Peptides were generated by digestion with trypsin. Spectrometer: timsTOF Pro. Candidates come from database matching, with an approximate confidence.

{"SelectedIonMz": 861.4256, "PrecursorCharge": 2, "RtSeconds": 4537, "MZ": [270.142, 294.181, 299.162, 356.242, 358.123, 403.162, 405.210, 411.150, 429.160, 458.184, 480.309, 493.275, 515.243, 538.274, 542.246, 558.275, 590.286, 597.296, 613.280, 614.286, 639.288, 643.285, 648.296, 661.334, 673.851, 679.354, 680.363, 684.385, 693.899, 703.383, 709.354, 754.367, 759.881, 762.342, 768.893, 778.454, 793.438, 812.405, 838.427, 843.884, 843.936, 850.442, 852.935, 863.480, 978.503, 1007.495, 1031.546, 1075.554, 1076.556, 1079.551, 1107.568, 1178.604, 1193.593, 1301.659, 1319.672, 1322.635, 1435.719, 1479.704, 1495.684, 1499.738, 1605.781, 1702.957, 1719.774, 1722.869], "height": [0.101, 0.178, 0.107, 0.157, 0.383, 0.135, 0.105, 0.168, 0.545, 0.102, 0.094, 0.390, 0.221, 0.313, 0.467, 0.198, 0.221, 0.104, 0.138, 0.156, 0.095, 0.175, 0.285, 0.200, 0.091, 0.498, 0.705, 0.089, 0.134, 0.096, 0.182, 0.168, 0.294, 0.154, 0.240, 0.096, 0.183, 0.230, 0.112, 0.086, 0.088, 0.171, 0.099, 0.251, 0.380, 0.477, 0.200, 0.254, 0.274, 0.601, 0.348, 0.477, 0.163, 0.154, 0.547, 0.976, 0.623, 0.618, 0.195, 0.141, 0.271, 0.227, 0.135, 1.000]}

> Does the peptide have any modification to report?
Yes, record carbamidomethylation on C3.

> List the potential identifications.
EIC[Carbamidomethyl]PFPQFIADGATR (high)

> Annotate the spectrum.
y13: 1479.704
y12: 1319.672
y9: 978.503
y10²⁺: 538.274
y10 M+1: 1076.556
y10: 1075.554
y6: 590.286
y8: 850.442
y12-H2O: 1301.659
b3: 403.162
y7: 703.383
Another precursor seems to contribute: VSTLENTDAIWAQFK, 2+, precursor 861.94. Ions: y2 294.181, y4 493.275, y5 679.354, y7 863.480, y9 1079.551, y10 1193.593, y11 1322.635, y12 1435.719